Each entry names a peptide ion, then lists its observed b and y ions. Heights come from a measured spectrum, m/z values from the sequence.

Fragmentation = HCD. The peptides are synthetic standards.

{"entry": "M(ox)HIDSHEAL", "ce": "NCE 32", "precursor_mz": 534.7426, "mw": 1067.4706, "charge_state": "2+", "mz_array": [132.102, 203.139, 257.110, 285.102, 332.182, 369.155, 398.186, 433.677, 461.225, 469.195, 513.213, 556.273, 600.245, 671.299, 737.304, 784.384, 866.346, 921.442], "intensity_array": [15, 12, 8, 38, 3, 69, 13, 100, 13, 40, 13, 8, 17, 18, 13, 23, 4, 6], "ann": ["y1", "y2", "b4^2+", "b2", "y3", "b6^2+", "b3", "b7^2+", "y8^2+", "b8^2+", "b4", "y5", "b5", "y6", "b6", "y7", "b7", "y8"]}

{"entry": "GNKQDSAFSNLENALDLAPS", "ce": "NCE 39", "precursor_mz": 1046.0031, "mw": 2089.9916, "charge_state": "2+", "mz_array": [203.103, 274.140, 428.225, 525.236, 543.252, 581.778, 630.284, 701.321, 738.839, 848.390, 935.422, 1049.465, 1162.549], "intensity_array": [100, 7, 7, 4, 7, 1, 3, 4, 2, 3, 1, 3, 2], "ann": ["y2", "y3", "b4", "b10^2+", "b5", "b11^2+", "b6", "b7", "b14^2+", "b8", "b9", "b10", "b11"]}

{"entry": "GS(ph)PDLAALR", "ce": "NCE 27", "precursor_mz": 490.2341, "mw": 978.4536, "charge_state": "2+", "mz_array": [175.119, 225.027, 288.203, 359.240, 378.224, 430.277, 437.107, 543.361, 658.388, 755.441], "intensity_array": [18, 7, 11, 31, 100, 76, 2, 49, 86, 26], "ann": ["y1", "b2", "y2", "y3", "y7^2+", "y4", "b4", "y5", "y6", "y7"]}

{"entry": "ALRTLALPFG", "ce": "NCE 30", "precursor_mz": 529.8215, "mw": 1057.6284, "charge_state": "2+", "mz_array": [223.108, 313.703, 320.160, 341.230, 370.245, 418.771, 433.245, 555.361, 626.398, 739.482], "intensity_array": [9, 1, 65, 1, 4, 10, 3, 2, 18, 100], "ann": ["y2", "b6^2+", "y3", "b3", "b7^2+", "b8^2+", "y4", "b5", "b6", "b7"]}